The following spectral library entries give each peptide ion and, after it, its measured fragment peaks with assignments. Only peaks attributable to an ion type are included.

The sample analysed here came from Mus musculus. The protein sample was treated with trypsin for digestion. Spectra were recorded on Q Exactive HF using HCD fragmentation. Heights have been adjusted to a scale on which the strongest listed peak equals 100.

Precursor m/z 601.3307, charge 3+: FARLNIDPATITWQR
120.081;61 imm(F)
141.103;14 int PA-28
159.092;50 imm(W)
169.097;13 int PA
215.140;18 int TI
415.732;16 b7^2
477.762;14 y8-18^2
489.256;17 y3
590.304;61 y4
703.393;30 y5
715.433;14 b6
804.441;60 y6
827.947;18 y14^2
830.452;100 b7
875.476;13 y7
954.515;16 y8-18
972.529;33 y8
Match confidence: 99%